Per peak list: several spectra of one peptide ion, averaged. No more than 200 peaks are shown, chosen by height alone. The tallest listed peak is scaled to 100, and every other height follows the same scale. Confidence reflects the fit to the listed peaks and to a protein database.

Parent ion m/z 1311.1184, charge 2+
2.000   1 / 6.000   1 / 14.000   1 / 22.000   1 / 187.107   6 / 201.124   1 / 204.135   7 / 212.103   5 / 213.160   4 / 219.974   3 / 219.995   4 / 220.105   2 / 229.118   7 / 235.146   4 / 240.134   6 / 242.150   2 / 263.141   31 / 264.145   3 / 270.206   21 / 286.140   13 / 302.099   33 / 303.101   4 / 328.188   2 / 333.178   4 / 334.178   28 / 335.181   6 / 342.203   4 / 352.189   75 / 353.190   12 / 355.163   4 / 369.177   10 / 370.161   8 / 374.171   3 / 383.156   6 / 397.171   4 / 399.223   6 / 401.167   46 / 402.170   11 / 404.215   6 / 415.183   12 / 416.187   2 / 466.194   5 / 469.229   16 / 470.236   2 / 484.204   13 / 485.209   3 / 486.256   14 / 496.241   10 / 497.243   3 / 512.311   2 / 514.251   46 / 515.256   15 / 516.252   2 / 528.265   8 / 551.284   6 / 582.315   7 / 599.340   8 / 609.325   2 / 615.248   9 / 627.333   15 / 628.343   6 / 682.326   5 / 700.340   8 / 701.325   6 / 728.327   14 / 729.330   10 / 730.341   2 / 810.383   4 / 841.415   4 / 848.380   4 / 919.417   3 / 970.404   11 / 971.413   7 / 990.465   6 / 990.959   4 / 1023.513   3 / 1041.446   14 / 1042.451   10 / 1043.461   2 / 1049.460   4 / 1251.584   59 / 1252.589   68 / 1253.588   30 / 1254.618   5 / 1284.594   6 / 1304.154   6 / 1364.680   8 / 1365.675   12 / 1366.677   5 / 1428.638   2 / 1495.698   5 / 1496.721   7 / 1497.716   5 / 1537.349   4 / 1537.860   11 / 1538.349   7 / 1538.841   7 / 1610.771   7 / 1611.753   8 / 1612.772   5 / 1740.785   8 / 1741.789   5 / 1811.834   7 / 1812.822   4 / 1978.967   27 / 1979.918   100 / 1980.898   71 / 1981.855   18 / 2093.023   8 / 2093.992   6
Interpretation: DGEVLLPAAEDM(ox)LPIAC(cam)QMFAEGK
Confidence: medium
Other contenders: DGEVLLP(ox)AAEDMLPIAC(cam)QMFAEGK (very low)
The site of the modification is ambiguous.
Species: Escherichia coli
Labelled peaks for the leading candidate: 1252.589: y11 iso1, 1251.584: y11, 514.251: b5, 401.167: b4, 302.099: b3, 1253.588: y11 iso2, 627.333: b6, 515.256: b5 iso1, 486.256: a5, 1041.446: y9, 286.140: internal-GEV, 484.204: internal-PAAED, 1365.675: y12 iso1, 970.404: y8, 402.170: b4 iso1, 1042.451: y9 iso1, 496.241: b5-H2O, 369.177: internal-PAAE, 599.340: a6, 1364.680: y12, 1811.834: b17, 971.413: y8 iso1, 204.135: y2, 399.223: internal-GEVL, 383.156: b4-H2O, 551.284: y5, 628.343: b6 iso1, 240.134: internal-PAA, 187.107: y2-NH3, 404.215: y4, 1366.677: y12 iso2, 682.326: y6, 303.101: b3 iso1, 1812.822: b17 iso1, 333.178: y3, 810.383: y7, 342.203: internal-EVL, 497.243: b5-H2O iso1, 485.209: internal-PAAED iso1, 1043.461: y9 iso2, 609.325: b6-H2O, 516.252: b5 iso2

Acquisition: Organism: Escherichia coli. Ion dissociation was performed by HCD.